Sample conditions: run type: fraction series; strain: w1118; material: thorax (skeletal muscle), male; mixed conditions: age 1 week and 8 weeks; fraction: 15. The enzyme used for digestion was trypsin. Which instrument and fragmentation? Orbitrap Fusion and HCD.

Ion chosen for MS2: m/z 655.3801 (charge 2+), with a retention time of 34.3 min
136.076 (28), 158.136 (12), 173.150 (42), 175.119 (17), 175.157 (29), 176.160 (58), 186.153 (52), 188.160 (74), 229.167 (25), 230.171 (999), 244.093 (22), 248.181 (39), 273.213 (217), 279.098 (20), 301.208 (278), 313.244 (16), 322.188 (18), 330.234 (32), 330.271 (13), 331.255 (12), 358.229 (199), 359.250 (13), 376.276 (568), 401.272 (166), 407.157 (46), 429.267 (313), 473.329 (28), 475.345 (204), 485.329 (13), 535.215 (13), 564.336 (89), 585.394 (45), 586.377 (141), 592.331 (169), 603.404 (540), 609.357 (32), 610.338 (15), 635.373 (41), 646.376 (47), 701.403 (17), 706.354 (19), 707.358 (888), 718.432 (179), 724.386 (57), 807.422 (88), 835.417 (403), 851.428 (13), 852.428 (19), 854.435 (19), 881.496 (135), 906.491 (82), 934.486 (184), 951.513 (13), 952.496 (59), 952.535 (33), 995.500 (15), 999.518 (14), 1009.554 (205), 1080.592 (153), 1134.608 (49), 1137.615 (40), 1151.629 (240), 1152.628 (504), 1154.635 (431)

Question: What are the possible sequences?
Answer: (tmt)-AGAYDQVK(tmt)
How sure: 99%

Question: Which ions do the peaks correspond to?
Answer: 136.076 -> imm Y; 230.171 -> intact tag; 244.093 -> internal DQ; 273.213 -> a1; 279.098 -> internal YD; 301.208 -> b1; 330.234 -> a2; 358.229 -> b2; 359.250 -> y1-NH3; 376.276 -> y1; 401.272 -> a3; 407.157 -> internal YDQ; 429.267 -> b3; 475.345 -> y2; 564.336 -> a4; 585.394 -> y3-H2O; 586.377 -> y3-NH3; 592.331 -> b4; 603.404 -> y3; 646.376 -> precursor-H2O(2+); 701.403 -> y4-NH3; 707.358 -> b5; 718.432 -> y4; 807.422 -> a6; 835.417 -> b6; 881.496 -> y5; 906.491 -> a7; 934.486 -> b7; 952.535 -> y6; 1009.554 -> y7